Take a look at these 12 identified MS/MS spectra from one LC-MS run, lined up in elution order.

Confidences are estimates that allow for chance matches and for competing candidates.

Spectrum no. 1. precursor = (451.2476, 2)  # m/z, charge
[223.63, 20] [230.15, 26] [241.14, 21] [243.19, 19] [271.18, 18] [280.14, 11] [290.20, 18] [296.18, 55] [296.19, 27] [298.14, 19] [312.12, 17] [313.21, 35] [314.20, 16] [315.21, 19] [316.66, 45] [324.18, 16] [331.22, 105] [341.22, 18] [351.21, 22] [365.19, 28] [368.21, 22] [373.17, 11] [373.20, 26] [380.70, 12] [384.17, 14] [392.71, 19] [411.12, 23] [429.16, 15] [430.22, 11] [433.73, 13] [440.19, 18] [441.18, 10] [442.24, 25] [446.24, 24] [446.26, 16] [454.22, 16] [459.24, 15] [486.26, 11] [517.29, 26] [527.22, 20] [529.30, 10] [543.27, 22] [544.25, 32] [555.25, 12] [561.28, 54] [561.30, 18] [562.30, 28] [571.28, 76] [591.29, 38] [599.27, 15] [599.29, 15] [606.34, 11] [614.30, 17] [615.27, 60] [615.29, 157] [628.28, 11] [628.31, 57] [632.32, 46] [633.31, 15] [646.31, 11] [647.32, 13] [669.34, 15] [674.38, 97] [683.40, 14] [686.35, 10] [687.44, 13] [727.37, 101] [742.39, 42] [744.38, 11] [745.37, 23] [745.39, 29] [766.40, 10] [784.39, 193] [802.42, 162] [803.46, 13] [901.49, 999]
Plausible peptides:
#1 VGIADDRR	confident
Molecular formula: C36H64N14O13
Calculated monoisotopic mass: 900.4777 Da
Measured neutral mass: 900.481 Da
Fragment assignments:
313.21	y2-H2O
314.20	y2-NH3
316.66	y5^2
331.22	y2
341.22	b4
373.20	y6^2
392.71	y7-H2O^2
442.24	parent-H2O^2
446.24	y3
543.27	y4-H2O
544.25	y4-NH3
561.28	y4
571.28	b6
614.30	y5-H2O
615.29	y5-NH3
727.37	b7
745.39	y6
802.42	y7
901.49	parent

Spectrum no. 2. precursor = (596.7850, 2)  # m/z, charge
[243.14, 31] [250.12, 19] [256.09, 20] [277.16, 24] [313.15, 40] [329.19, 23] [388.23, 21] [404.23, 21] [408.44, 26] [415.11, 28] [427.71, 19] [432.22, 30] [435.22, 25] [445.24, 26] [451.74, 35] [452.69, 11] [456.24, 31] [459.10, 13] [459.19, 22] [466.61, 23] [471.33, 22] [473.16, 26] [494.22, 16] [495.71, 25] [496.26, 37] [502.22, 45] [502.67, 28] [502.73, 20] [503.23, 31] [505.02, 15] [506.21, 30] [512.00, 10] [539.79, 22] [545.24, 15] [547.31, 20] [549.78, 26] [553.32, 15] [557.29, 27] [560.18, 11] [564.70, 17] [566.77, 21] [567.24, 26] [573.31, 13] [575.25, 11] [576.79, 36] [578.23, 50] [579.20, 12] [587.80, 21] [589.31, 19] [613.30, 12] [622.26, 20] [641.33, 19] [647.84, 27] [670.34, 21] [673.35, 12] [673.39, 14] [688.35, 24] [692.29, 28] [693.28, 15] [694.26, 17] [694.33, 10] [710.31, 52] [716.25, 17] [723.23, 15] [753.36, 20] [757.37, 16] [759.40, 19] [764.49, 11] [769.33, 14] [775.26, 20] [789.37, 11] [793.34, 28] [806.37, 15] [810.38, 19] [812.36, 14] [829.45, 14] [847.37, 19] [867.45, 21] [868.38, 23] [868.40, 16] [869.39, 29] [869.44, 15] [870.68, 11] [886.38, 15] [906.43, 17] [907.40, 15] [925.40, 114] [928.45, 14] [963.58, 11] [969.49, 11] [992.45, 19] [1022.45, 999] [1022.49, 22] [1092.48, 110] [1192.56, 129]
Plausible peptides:
#1 AVPGGTYDEAGR	probable
Molecular formula: C50H77N15O19
Calculated monoisotopic mass: 1191.5520 Da
Measured neutral mass: 1191.555 Da
Fragment assignments:
313.15	int PGGT
432.22	y4
502.73	y10-H2O^2
692.29	y6-H2O
693.28	y6-NH3
710.31	y6
793.34	y7-H2O
868.38	y8
907.40	y9-H2O
925.40	y9
1022.45	y10
1192.56	parent

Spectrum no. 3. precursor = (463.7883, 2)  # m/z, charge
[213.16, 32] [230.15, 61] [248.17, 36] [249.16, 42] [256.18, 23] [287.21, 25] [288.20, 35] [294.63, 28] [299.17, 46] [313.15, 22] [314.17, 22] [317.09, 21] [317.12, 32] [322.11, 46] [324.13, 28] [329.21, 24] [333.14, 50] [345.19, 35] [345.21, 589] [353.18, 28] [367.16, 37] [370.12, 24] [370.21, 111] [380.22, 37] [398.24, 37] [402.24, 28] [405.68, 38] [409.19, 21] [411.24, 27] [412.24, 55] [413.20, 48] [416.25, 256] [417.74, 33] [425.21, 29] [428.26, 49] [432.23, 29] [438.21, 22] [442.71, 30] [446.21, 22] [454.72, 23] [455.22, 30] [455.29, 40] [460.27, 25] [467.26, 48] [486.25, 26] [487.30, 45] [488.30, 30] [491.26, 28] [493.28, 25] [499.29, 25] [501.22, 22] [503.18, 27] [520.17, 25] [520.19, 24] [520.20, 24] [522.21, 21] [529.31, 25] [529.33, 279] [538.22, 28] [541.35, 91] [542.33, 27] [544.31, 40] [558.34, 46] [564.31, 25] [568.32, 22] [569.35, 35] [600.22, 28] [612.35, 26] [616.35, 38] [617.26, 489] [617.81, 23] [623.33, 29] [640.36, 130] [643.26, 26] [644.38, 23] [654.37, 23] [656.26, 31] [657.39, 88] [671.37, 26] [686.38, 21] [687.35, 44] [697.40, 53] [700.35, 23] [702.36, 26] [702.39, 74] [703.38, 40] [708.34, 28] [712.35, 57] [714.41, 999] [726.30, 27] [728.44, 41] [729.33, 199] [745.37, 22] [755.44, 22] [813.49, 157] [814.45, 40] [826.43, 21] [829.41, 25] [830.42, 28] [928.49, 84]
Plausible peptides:
#1 LVGQIAPTK	confident
Molecular formula: C42H75N11O12
Calculated monoisotopic mass: 925.5597 Da
Measured neutral mass: 925.562 Da
Fragment assignments:
213.16	b2
230.15	y2-H2O
299.17	int GQI
345.21	y3
370.21	int GQIA
380.22	b4-H2O
398.24	b4
416.25	y4
529.33	y5
640.36	y6-NH3
657.39	y6
714.41	y7
813.49	y8

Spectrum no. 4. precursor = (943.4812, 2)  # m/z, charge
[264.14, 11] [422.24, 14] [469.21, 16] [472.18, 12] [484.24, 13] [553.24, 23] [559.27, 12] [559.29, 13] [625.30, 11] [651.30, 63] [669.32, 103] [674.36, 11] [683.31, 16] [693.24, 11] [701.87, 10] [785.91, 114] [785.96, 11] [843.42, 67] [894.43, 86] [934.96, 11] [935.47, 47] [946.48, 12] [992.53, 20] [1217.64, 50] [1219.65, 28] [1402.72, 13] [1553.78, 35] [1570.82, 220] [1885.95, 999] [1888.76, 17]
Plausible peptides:
#1 TVDPAGQPQPVIENQHR	probable
Molecular formula: C80H128N26O27
Calculated monoisotopic mass: 1884.9442 Da
Measured neutral mass: 1884.948 Da
Fragment assignments:
422.24	int PQPV
484.24	b5
651.30	b7-H2O
669.32	b7
683.31	y5
701.87	y12^2
785.91	y14^2
843.42	y15^2
894.43	b9
934.96	parent-NH3^2
992.53	y8
1217.64	y10
1402.72	y12
1553.78	y14-NH3
1570.82	y14
1885.95	parent

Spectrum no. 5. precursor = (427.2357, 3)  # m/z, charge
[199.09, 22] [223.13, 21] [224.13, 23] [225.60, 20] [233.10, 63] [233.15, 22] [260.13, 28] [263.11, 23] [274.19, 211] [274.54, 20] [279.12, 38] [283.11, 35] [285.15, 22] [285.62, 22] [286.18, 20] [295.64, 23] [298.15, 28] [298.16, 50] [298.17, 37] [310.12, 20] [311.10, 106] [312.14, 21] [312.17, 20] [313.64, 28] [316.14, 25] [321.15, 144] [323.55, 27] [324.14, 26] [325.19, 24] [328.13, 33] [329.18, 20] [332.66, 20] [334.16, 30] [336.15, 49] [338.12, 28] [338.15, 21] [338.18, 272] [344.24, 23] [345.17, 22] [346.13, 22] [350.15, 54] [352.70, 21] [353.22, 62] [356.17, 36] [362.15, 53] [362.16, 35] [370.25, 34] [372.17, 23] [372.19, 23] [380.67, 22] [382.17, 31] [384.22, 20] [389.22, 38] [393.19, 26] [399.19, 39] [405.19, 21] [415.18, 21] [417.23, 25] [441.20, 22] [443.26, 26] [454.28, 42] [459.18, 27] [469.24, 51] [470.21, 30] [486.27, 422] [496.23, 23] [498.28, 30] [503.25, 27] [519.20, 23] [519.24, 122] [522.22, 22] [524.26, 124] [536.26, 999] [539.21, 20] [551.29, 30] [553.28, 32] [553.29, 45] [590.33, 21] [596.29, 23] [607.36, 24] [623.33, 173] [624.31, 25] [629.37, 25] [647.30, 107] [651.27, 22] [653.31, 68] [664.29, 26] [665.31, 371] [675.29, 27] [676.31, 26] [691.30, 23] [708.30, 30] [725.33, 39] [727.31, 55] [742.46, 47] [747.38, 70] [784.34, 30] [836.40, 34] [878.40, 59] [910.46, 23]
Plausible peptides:
#1 KGIATWHPDVR	confident
Molecular formula: C58H90N18O15
Calculated monoisotopic mass: 1278.6833 Da
Measured neutral mass: 1278.685 Da
Fragment assignments:
274.19	y2
312.17	y5^2
353.22	b4-NH3
370.25	b4
372.19	y3-NH3
389.22	y3
469.24	y4-NH3
486.27	y4
553.29	b10^2
623.33	y5
910.46	y7

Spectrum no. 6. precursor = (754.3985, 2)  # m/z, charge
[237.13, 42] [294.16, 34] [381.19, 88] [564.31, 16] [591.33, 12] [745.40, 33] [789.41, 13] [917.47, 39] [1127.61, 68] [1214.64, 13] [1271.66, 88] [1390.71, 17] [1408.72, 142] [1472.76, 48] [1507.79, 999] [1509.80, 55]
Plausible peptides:
#1 VHGSPLGAEEIAATR	probable
Molecular formula: C64H106N20O22
Calculated monoisotopic mass: 1506.7791 Da
Measured neutral mass: 1506.782 Da
Fragment assignments:
237.13	b2
294.16	b3
381.19	b4
564.31	y11^2
591.33	b6
745.40	parent-H2O^2
789.41	y7
917.47	y9
1127.61	y11
1214.64	y12
1271.66	y13
1390.71	y14-H2O
1408.72	y14
1507.79	parent

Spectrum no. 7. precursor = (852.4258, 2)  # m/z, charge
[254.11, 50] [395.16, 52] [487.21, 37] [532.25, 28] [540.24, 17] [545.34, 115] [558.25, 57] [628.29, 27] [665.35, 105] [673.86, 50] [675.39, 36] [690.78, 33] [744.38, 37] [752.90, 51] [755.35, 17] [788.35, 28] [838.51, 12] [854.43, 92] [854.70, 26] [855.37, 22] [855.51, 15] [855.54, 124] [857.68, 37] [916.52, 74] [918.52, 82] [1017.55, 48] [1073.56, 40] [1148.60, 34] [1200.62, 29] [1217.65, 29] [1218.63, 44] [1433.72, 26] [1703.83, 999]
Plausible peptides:
#1 EAASQAETLEELREK	probable
Molecular formula: C70H118N20O29
Calculated monoisotopic mass: 1702.8374 Da
Measured neutral mass: 1702.837 Da
Fragment assignments:
254.11	b3-H2O
487.21	b5
540.24	b6-H2O
545.34	y4
558.25	b6
788.35	b8
916.52	y7
1017.55	y8
1200.62	y10-NH3
1217.65	y10
1703.83	parent

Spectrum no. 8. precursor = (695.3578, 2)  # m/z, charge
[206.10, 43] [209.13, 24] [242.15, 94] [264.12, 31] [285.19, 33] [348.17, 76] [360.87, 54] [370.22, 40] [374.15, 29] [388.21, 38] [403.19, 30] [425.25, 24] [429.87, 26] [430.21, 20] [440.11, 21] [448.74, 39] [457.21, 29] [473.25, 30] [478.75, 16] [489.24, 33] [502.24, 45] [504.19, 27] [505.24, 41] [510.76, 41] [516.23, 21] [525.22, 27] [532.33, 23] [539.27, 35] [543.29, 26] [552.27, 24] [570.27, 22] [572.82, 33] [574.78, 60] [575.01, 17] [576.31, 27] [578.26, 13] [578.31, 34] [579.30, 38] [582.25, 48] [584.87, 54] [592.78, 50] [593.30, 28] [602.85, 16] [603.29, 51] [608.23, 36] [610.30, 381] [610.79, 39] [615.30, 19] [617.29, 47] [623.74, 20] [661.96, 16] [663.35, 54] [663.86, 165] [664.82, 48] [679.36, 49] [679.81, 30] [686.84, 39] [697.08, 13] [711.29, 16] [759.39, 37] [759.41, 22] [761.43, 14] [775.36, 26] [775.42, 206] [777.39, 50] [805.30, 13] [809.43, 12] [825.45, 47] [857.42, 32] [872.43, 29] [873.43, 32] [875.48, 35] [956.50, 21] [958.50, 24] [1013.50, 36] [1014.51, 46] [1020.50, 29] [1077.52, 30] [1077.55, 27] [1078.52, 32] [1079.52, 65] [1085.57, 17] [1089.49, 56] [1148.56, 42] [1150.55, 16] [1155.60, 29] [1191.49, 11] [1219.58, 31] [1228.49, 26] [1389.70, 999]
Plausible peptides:
#1 AVAAGMNPM[Oxidation]DLKR	probable
Molecular formula: C57H100N18O18S2
Calculated monoisotopic mass: 1388.6904 Da
Measured neutral mass: 1388.701 Da
Fragment assignments:
242.15	b3
370.22	b5
374.15	int AGMN
388.21	y6^2
502.24	y8-NH3^2
510.76	y8^2
539.27	y9^2
574.78	y10^2
578.31	y11-CH4SO^2
610.30	y11^2
615.30	b7
686.84	parent-NH3^2
775.42	y6
872.43	y7-NH3
873.43	y7-NH3+i
956.50	y8-CH4SO
1020.50	y8
1077.52	y9
1078.52	y9+i
1148.56	y10
1155.60	y11-CH4SO
1219.58	y11
1389.70	parent

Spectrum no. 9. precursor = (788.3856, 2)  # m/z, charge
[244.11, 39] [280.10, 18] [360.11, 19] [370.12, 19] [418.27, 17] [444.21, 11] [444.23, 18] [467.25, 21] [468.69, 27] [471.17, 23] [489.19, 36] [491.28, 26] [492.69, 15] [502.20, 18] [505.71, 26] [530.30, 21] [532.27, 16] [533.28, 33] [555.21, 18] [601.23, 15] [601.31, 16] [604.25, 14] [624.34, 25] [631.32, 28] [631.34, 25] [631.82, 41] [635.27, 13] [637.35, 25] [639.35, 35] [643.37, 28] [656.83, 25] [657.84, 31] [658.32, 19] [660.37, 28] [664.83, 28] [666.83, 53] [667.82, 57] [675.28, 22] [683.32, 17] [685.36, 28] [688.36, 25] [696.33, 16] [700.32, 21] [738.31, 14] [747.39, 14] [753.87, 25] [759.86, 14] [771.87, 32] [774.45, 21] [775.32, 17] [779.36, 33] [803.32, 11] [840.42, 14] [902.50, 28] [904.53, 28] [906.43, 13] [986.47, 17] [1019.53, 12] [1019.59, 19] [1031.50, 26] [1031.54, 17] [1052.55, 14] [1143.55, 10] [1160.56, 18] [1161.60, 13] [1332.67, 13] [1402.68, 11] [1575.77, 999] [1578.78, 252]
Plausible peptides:
#1 GWATEEELKEIDR	probable
Molecular formula: C68H106N18O25
Calculated monoisotopic mass: 1574.7577 Da
Measured neutral mass: 1574.757 Da
Fragment assignments:
244.11	b2
532.27	y4
631.32	y10^2
657.84	y11-H2O^2
658.32	y11-NH3^2
660.37	y5
666.83	y11^2
759.86	y12^2
803.32	b7
902.50	y7
1031.54	y8
1143.55	y9-NH3
1160.56	y9
1332.67	y11
1575.77	parent

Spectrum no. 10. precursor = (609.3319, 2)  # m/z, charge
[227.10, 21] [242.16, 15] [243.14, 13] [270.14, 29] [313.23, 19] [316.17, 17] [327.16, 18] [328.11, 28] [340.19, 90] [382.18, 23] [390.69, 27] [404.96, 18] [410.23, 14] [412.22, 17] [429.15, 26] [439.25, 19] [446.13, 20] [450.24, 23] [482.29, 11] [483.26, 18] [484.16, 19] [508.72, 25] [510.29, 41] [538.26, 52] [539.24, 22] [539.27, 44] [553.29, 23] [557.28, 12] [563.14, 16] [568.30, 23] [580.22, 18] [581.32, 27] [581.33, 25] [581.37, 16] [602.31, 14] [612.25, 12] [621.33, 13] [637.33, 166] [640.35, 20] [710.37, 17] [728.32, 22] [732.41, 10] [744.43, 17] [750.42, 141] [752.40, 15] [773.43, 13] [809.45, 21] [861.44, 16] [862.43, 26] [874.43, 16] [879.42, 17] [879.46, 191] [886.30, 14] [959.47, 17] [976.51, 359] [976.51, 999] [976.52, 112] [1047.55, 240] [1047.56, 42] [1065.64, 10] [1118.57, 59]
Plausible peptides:
#1 VAAPELVEAYR	confident
Molecular formula: C55H88N14O17
Calculated monoisotopic mass: 1216.6452 Da
Measured neutral mass: 1216.649 Da
Fragment assignments:
340.19	int PEL
439.25	int PELV
450.24	b5-H2O
538.26	y4
581.33	b6
637.33	y5
732.41	y6-H2O
750.42	y6
809.45	b8
861.44	y7-H2O
862.43	y7-NH3
879.46	y7
959.47	y8-NH3
976.51	y8
1047.55	y9
1118.57	y10

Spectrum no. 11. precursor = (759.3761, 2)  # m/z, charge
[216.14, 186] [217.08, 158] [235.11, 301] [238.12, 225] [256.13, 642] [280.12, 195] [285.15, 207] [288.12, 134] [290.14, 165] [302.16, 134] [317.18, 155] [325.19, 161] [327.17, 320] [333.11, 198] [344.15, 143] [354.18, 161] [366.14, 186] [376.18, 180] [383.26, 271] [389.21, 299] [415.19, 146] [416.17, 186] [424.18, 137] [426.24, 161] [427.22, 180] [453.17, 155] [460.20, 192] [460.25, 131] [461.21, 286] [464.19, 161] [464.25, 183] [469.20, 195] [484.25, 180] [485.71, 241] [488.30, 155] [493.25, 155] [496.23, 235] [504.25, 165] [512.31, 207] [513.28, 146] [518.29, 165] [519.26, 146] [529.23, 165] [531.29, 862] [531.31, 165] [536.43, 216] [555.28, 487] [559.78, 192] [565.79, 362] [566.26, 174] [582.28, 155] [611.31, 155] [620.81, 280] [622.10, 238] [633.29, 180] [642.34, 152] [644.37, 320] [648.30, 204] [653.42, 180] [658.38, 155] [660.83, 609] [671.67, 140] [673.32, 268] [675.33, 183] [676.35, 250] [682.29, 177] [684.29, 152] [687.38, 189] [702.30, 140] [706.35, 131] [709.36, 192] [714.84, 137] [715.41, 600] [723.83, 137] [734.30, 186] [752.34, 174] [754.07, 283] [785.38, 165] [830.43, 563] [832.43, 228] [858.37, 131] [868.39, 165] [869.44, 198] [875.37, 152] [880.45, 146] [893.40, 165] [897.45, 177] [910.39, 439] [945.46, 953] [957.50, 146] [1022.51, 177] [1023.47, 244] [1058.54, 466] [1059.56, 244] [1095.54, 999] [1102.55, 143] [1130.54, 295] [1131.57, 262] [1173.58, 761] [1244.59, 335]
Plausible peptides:
#1 ATTADLDDALAAVDR	confident
Molecular formula: C62H104N18O26
Calculated monoisotopic mass: 1516.7369 Da
Measured neutral mass: 1516.738 Da
Fragment assignments:
256.13	b3-H2O
288.12	int TAD
290.14	y2
327.17	b4-H2O
389.21	y3
460.20	b5
460.25	y4
513.28	y5-H2O
531.29	y5
555.28	b6-H2O
644.37	y6
673.32	y13^2
714.84	y14-H2O^2
715.41	y7
830.43	y8
945.46	y9
1058.54	y10
1173.58	y11
1244.59	y12

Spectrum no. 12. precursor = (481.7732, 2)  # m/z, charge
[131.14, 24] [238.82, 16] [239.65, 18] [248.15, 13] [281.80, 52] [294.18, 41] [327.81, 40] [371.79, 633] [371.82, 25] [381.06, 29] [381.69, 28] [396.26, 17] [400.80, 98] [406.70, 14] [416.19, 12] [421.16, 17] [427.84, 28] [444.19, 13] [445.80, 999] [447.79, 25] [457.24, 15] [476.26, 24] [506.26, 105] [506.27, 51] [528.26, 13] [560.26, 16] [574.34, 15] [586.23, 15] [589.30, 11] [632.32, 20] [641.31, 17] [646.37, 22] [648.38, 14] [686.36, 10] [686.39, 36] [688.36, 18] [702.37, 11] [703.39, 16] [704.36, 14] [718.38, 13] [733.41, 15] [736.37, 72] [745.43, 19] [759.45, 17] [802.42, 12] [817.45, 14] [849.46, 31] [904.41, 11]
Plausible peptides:
#1 LLMVPDFK	probable
Molecular formula: C46H75N9O11S
Calculated monoisotopic mass: 961.5307 Da
Measured neutral mass: 961.532 Da
Fragment assignments:
294.18	y2
506.26	y4
736.37	y6
849.46	y7

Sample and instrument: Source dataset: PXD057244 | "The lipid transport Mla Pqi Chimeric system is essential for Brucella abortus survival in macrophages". The biological material was derived from Brucella abortus. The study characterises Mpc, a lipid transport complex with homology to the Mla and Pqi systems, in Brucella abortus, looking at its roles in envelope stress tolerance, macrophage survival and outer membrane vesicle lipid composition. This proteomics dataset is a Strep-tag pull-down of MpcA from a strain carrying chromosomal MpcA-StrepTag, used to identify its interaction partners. The sample: material: cell lysate; extract: Strep-tag affinity pull-down of MpcA (MagStrep XT beads). The sample was digested using trypsin. Instrument for these spectra: timsTOF Pro.